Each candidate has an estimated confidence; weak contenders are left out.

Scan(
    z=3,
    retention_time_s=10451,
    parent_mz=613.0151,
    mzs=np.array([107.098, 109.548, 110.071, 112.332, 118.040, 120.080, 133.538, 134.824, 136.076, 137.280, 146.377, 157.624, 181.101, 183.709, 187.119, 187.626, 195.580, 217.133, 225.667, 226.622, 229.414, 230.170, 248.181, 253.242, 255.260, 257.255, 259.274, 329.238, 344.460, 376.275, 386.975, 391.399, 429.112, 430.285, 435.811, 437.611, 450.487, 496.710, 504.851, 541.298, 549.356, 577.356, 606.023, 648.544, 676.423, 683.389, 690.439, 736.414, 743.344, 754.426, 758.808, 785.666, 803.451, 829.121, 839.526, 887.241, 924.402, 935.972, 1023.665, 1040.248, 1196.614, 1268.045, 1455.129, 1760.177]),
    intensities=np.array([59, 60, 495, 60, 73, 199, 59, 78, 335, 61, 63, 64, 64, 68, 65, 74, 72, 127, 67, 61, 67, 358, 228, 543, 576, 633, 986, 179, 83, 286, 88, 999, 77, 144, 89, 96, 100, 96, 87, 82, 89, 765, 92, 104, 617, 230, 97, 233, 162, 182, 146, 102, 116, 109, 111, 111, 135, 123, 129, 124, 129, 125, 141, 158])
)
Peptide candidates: {"(+229.16)-VTFVPFYAGSYK(+229.16)": 0.99}
Monoisotopic mass: 1836.0228 Da
Error: +0.4 ppm
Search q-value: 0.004
Ion assignments:
120.080 immonium F
136.076 immonium Y
230.170 intact tag
329.238 b1
376.275 y1
430.285 b2
549.356 a3
577.356 b3
676.423 b4
683.389 y4
736.414 y5-H2O
754.426 y5

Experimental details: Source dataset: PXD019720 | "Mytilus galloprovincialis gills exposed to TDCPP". The sample analysed here came from Mytilus galloprovincialis. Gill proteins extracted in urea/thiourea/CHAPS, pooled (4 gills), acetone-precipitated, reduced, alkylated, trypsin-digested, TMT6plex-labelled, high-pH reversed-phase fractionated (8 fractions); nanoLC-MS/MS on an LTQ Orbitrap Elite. Sample conditions: run type: fraction series; material: gills; mixed conditions: control, solvent control (acetone) and TDCPP 10 µg/L at 7 and 28 days; extract: high pH reversed-phase peptide fraction; fraction: fraction 8. The digest was prepared with trypsin. Acquisition was done on LTQ Orbitrap Elite.